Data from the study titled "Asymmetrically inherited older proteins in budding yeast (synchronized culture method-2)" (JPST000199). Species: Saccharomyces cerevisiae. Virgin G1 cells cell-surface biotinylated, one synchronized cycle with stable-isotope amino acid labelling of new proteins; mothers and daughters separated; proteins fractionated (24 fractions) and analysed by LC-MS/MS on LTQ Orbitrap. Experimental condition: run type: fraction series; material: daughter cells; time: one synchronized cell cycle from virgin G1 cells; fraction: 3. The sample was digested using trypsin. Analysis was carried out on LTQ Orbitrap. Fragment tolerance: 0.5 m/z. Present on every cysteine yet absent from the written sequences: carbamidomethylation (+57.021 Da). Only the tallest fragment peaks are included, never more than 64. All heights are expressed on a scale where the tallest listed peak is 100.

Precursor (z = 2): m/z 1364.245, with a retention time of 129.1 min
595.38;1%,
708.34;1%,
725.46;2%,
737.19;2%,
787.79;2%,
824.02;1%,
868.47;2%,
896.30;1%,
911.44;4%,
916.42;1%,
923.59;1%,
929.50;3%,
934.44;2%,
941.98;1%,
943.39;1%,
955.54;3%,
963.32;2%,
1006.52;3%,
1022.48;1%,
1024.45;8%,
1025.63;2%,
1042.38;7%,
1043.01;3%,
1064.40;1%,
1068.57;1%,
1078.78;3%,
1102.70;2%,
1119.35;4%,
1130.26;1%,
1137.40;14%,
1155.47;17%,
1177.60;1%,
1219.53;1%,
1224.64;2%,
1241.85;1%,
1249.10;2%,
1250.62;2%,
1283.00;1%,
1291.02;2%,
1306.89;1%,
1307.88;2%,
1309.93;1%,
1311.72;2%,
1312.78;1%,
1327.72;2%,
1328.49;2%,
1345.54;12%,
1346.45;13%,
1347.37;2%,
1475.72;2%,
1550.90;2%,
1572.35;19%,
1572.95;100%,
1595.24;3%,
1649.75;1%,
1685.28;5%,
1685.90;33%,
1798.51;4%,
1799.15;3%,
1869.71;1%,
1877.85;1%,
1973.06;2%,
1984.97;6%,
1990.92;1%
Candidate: ITQISSIDAIIPGQIVDLLCESITK, almost certain, 99%
PTMs: only the fixed ones; Formula: C120H207N29O40S; Source protein: rRNA biogenesis protein RRP5 (RRP5, Q05022); Protein's organism: Saccharomyces cerevisiae; Precursor neutral mass: 2726.475 Da
Fragment matches: 737.19 [y6], 911.44 [b9-H2O], 929.50 [b9], 1024.45 [b10-H2O], 1042.38 [b10], 1137.40 [b11-H2O], 1155.47 [b11], 1475.72 [y13], 1572.95 [y14], 1685.90 [y15], 1799.15 [y16], 1984.97 [y18]